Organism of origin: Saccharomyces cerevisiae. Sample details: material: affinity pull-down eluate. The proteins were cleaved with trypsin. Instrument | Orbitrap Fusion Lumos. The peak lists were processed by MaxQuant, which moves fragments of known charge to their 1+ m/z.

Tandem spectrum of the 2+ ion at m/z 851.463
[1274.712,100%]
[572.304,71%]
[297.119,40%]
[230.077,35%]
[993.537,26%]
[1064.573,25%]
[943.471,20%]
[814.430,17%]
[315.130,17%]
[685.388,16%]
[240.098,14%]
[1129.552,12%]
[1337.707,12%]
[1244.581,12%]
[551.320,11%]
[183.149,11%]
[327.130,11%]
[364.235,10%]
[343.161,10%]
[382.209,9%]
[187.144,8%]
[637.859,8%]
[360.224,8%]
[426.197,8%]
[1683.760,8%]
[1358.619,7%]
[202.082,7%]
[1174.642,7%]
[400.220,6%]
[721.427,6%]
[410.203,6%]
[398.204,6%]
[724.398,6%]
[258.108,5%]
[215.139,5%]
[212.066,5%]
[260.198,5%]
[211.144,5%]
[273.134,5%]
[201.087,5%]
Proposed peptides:
- EQGLPLAGSQGIYQLK	0.99
Modifications: none
Monoisotopic mass: 1700.9097 Da
Share of listed intensity explained: 46%
Bond coverage: 8 of 15
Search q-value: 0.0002
From protein: Protein N-terminal amidase (NTA1, P40354)
Residues the ladder does not order: E1-Q2, P5-L6, G8-Q10, G11-I12, Y13-Q14, L15-K16
Annotation: 1274.71 -> y12; 297.12 -> b3-18; 993.54 -> y9; 1064.57 -> y10; 315.13 -> b3; 240.10 -> b2-18; 551.32 -> y4; 183.15 -> LP-28 internal; 637.86 -> y12^2; 721.43 -> y6; 410.20 -> b4-18; 258.11 -> b2; 260.20 -> y2; 211.14 -> LP internal